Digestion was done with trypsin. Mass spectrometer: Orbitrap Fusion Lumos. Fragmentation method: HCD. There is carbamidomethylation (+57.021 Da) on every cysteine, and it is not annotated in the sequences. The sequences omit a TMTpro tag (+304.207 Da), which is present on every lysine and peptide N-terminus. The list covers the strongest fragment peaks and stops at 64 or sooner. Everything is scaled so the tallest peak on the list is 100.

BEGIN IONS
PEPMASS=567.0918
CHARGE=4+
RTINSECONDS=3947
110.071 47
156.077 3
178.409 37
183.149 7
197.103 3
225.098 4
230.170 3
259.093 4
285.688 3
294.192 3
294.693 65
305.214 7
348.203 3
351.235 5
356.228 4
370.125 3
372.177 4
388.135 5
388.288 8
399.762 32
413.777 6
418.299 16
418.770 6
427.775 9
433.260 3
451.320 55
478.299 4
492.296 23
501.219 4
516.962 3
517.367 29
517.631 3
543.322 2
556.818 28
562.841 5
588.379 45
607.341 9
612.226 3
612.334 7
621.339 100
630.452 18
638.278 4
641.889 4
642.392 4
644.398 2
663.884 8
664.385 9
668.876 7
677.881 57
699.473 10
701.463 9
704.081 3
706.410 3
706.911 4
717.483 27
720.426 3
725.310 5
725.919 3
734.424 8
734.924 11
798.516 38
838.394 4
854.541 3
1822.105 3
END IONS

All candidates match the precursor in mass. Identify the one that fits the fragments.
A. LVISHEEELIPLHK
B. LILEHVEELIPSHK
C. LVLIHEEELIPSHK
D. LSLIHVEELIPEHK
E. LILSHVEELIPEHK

Choice A (LVISHEEELIPLHK).

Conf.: firm
Fragment assignments: 451.320 = y1 | 588.379 = y2 | 294.693 = y2^2+ | 701.463 = y3 | 351.235 = y3^2+ | 798.516 = y4 | 399.762 = y4^2+ | 641.889 = y8^2+ | 706.410 = y9^2+ | 516.962 = y10^3+ | 418.299 = b1 | 517.367 = b2 | 630.452 = b3 | 717.483 = b4 | 854.541 = b5 | 427.775 = b5^2+ | 492.296 = b6^2+ | 556.818 = b7^2+ | 621.339 = b8^2+ | 677.881 = b9^2+ | 734.424 = b10^2+ | 699.473 = b4-H2O | 418.770 = b5-H2O^2+ | 612.334 = b8-H2O^2+ | 668.876 = b9-H2O^2+ | 562.841 = parent-NH3^4+ | 197.103 = int. SH-CO | 225.098 = int. SH | 259.093 = int. EE | 348.203 = int. PLH | 370.125 = int. EEE-H2O | 372.177 = int. EEL | 388.135 = int. EEE | 501.219 = int. EEEL | 110.071 = imm. H | 305.214 = cleaved tag | 642.392 = y8^2+ isotope | 706.911 = y9^2+ isotope | 734.924 = b10^2+ isotope